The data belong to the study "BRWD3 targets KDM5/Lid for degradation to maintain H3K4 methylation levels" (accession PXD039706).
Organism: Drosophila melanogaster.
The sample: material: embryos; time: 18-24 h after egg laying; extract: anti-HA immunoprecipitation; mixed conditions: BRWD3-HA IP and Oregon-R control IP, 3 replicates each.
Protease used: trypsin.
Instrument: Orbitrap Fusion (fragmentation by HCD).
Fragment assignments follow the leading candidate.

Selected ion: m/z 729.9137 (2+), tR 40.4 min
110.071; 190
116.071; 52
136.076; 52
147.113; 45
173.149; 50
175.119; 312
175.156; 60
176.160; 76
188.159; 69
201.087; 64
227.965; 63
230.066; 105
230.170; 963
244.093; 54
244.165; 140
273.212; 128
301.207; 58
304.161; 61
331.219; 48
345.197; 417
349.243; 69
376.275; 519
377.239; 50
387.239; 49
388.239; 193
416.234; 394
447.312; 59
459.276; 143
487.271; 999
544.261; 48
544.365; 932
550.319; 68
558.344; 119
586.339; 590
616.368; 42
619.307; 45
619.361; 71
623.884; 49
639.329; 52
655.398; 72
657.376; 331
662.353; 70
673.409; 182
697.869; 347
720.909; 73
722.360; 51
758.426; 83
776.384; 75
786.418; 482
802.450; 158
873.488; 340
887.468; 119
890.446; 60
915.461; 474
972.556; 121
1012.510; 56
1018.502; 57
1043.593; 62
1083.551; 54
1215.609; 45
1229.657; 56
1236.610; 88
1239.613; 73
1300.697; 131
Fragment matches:
ion	m/z
y(1) +K[TMT6plex]	376.275
y(2) +A	447.312
y(3) +P	544.365
y(4) +E	673.409
y(5) +E	802.450
y(6) +A	873.488
y(7) +V	972.556
y(8) +A	1043.593
b(1) +[TMT6plex]-D	345.197
b(2) +A	416.234
b(3) +A	487.271
b(4) +V	586.339
b(5) +A	657.376
b(6) +E	786.418
b(7) +E	915.461
b(8) +P	1012.510
b(9) +A	1083.551
y(4)-H2O	655.398
a(2)	388.239
a(3)	459.276
a(4)	558.344
a(6)	758.426
a(7)	887.468
precursor-H2O++	720.909
AE internal	201.087
whole tag	230.170
ID: [TMT6plex]-DAAVAEEPAK[TMT6plex] - 99%
PTMs: a TMT 6/10/11-plex tag on the N-terminus and a TMT 6/10/11-plex tag on K10
Calculated mass: 1457.8132 Da
Error: -0.2 ppm
Explained intensity: 72%
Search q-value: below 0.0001
Organism: Drosophila melanogaster
Measured neutral mass: 1457.813 Da
Order not fixed by the main ion series: none